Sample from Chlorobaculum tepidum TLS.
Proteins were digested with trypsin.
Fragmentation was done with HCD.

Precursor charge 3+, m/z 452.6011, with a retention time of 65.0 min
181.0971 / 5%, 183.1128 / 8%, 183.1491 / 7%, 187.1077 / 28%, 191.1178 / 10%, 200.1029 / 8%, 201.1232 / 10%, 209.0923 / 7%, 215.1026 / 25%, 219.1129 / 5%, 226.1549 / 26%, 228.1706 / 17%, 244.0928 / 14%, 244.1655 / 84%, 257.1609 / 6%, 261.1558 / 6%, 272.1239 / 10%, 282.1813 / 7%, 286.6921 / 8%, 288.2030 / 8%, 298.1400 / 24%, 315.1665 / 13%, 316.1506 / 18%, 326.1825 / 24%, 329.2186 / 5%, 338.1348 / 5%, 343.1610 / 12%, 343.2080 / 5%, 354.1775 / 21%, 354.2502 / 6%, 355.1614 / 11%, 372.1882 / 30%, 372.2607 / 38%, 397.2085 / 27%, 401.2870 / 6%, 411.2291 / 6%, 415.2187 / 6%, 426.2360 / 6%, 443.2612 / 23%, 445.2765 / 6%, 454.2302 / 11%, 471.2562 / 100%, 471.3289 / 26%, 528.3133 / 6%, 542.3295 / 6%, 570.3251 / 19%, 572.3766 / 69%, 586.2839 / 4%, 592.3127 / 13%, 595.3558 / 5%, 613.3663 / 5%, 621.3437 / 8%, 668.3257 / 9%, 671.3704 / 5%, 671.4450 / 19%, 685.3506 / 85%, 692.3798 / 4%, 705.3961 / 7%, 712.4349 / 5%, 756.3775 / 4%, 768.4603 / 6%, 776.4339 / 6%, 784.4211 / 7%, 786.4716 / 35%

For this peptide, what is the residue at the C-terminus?
K = lysine.

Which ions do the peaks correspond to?
244.1655	y2 +PK
372.2607	y3 +K
471.3289	y4 +V
572.3766	y5 +T
286.6921	y5++
671.4450	y6 +V
786.4716	y7 +D
257.1609	b3 +KAG
372.1882	b4 +D
471.2562	b5 +V
570.3251	b6 +V
685.3506	b7 +D
784.4211	b8 +V
226.1549	y2-H2O
354.2502	y3-H2O
768.4603	y7-H2O
183.1128	b2-NH3
354.1775	b4-H2O
355.1614	b4-NH3
454.2302	b5-NH3
668.3257	b7-NH3
443.2612	a5
542.3295	a6
187.1077	internal DV-CO
201.1232	internal VT
215.1026	internal DV
228.1706	internal VK
244.0928	internal AGD
272.1239	internal GDV
298.1400	internal DVT-H2O
316.1506	internal DVT
329.2186	internal TVK
343.1610	internal AGDV
415.2187	internal VDVT

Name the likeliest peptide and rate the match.
KAGDVVDVTVKPK [very strong]

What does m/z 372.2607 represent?
m/z 372.2607 is y3: the last 3 residues (KPK), charge 1+.

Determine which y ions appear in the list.
y2, y3, y4, y5, y6 and y7.

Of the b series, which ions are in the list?
b3, b4, b5, b6, b7 and b8.

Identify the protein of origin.
Trigger factor (tig, Q8KB57), residues 206 to 218.